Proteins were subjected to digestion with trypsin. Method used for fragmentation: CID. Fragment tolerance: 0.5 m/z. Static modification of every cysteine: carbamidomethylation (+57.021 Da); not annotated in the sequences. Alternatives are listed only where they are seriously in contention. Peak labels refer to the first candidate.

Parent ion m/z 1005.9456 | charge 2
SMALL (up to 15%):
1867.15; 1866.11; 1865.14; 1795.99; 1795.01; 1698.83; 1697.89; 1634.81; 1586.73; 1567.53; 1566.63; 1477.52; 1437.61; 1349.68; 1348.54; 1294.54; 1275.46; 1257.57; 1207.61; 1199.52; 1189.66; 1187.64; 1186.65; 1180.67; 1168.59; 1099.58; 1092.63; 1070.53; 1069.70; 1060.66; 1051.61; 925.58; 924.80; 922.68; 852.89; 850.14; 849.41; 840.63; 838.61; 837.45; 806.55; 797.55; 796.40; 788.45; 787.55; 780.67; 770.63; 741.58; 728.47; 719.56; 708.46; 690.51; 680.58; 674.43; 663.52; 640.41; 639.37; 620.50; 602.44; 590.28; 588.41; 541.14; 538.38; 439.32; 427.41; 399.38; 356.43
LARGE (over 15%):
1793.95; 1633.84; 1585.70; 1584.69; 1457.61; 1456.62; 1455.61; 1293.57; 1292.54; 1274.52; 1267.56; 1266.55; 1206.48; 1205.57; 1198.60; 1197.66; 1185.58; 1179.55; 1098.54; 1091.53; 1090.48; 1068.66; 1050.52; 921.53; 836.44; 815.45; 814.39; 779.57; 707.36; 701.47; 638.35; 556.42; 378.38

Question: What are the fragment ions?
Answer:
y6	814.39
y8 +FE	1090.48
y9 +D	1205.57
y10 +S	1292.54
y11 +Y	1455.61
y11^2+	728.47
y12 +E	1584.69
y13 +I	1697.89
y13^2+	849.41
b4	427.41
b5 +E	556.42
b6 +Y	719.56
b7 +S	806.55
b8 +D	921.53
b9 +F	1068.66
b10 +E	1197.66
y6-H2O	796.40
y10-H2O	1274.52
y11-H2O	1437.61
y12-H2O	1566.63
b5-H2O	538.38
b6-H2O	701.47
b7-H2O	788.45
b9-H2O	1050.52
b10-H2O	1179.55
a4	399.38
y6 M+1	815.45
b8 M+1	922.68
b9-H2O M+1	1051.61
b9 M+1	1069.70
y8 M+1	1091.53
b10-H2O M+1	1180.67
b10 M+1	1198.60
y9 M+1	1206.48
y10-H2O M+1	1275.46
y10 M+1	1293.57
y11 M+1	1456.62
y12-H2O M+1	1567.53
y12 M+1	1585.70
y13 M+1	1698.83

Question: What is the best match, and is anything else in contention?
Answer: VTIIEYSDFECPYCSK (0.98)

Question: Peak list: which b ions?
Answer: b4, b5, b6, b7, b8, b9 and b10.

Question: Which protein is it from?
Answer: Thiol:disulfide interchange protein (AZI85_05335, A0A150WIF8, Bdellovibrio bacteriovorus), residues 101 to 116 (other genes whose proteins hold it: 1).

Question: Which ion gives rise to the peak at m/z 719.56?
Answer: That peak, m/z 719.56, is b6: the first 6 residues (VTIIEY), charge 1+.

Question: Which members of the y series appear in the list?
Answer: y6, y8, y9, y10, y11, y12 and y13.